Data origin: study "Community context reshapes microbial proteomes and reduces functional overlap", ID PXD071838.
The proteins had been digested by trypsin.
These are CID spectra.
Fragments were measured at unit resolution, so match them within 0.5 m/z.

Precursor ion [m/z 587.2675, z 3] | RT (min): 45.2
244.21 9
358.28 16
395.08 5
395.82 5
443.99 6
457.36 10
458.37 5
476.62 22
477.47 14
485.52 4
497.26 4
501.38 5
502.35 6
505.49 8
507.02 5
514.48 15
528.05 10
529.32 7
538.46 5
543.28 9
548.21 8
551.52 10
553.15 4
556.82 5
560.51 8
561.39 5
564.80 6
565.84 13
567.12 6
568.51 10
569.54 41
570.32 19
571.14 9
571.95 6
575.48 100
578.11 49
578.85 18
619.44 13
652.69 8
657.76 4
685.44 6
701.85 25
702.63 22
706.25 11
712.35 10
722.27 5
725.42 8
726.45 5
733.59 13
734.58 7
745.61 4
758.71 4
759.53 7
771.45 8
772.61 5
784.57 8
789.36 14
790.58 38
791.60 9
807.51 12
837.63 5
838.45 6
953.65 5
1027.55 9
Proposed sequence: M[Oxidation]AEEAASTYGFEVNPK (confidence 99%)
Modified residues: oxidation on M1
Chemical formula: C76H114N18O28S
Theoretical neutral mass: 1758.7771 Da
Mass error: +2.0 ppm
Organism: Butyrivibrio fibrisolvens
Order not shown by the fragments: M1-A2, E3-A5, F11-E12, P15-K16
Assignments: y2 at 244.21 | y3 at 358.28 | y4 at 457.36 | b10^2 at 514.48 | y9^2 at 528.05 | b5 at 548.21 | y5-H2O at 568.51 | y5-NH3 at 569.54 | b11-H2O^2 at 578.85 | b6 at 619.44 | b13^2 at 701.85 | b7 at 706.25 | y6 at 733.59 | y6 13C at 734.58 | y14^2 at 771.45 | b8-H2O at 789.36 | y7 at 790.58 | y7 13C at 791.60 | b8 or b15^2 at 807.51 | y8 at 953.65 | b10 at 1027.55